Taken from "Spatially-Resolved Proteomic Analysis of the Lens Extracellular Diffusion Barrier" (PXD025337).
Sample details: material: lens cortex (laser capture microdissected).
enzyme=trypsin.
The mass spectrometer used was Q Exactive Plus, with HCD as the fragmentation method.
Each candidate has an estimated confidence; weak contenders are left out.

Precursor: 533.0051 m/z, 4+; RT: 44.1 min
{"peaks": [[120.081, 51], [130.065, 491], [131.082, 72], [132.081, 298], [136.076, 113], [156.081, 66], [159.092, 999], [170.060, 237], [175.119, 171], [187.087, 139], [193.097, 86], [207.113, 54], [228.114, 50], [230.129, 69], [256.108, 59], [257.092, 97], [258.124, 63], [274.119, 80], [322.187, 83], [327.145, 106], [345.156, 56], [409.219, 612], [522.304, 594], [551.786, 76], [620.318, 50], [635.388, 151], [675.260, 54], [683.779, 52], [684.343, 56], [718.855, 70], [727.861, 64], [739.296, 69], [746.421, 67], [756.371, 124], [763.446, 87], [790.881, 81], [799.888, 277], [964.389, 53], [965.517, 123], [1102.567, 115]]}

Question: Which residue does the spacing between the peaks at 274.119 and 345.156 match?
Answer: The match is alanine (A): gap 71.037, residue mass 71.037.

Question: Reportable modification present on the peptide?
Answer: None to report.

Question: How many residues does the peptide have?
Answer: 19 residues.

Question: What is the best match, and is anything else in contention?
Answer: WSAWSGSAGHHSDQLLSFR (prob. 99%)

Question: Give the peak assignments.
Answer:
W immonium: 159.092
y3: 409.219
y4: 522.304
y15²⁺: 799.888
y1: 175.119
y5: 635.388
y14²⁺: 756.371
y9: 1102.567
b3-H2O: 327.145
y6: 763.446
y2: 322.187
y15-H2O²⁺: 790.881
b2: 274.119
y9²⁺: 551.786
y13-H2O²⁺: 718.855
b14-NH3²⁺: 739.296
internal AW-CO: 230.129
y6-NH3: 746.421
y13²⁺: 727.861
internal AW: 258.124
b2-H2O: 256.108
b3: 345.156
y12²⁺: 684.343
b13²⁺: 683.779
F immonium: 120.081
y10²⁺: 620.318

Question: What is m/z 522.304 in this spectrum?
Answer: You are looking at y4 at m/z 522.304, which corresponds to the last 4 residues (LSFR), charge 1+.

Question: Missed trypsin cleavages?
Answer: No.

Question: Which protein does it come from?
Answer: Beta-crystallin A2 (CRYBA2, P26444), residues 78 to 96.

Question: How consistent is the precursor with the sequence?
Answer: Calculated m/z: 533.0041; error: +1.8 ppm.